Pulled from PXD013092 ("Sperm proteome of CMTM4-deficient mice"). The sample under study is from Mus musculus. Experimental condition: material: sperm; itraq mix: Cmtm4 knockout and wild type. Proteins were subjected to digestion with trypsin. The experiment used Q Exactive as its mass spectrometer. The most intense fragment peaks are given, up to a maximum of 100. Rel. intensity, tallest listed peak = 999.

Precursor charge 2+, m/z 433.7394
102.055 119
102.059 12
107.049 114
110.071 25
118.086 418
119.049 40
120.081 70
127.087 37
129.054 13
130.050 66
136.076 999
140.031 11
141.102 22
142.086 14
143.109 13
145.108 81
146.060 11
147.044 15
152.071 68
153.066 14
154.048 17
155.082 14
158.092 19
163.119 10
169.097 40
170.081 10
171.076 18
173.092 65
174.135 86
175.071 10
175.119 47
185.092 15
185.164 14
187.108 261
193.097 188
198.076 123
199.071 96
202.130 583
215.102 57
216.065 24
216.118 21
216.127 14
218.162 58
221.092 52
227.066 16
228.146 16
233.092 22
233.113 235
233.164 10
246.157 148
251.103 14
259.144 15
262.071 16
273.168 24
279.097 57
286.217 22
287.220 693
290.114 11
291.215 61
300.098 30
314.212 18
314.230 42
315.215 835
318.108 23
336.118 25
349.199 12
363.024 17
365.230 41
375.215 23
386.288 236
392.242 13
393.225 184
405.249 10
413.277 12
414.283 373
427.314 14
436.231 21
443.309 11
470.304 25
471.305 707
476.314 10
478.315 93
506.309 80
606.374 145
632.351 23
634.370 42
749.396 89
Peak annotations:
136.08,immonium Y
315.22,b(2)
471.31,b(4)
287.22,a(2)
202.13,b(1)
118.09,y(1)
414.28,b(3)
386.29,a(3)
233.11,y(2)
193.10,GY-CO internal
606.37,a(5)
749.40,b(6)
174.14,a(1)
145.11,whole tag
215.10,y(2)-H2O
279.10,YD internal
221.09,GY internal
634.37,b(5)
336.12,GYD internal
251.10,YD-CO internal
443.31,a(4)
Proposed peptides: {"[+144.1021]-GIVGYDV": "high, 98%"}
Mods: an iTRAQ 4-plex tag on the N-terminus; Theoretical neutral mass: 865.4667 Da; Mass error: -2.8 ppm; Bonds covered: 6 of 6; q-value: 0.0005; Order taken from the database: none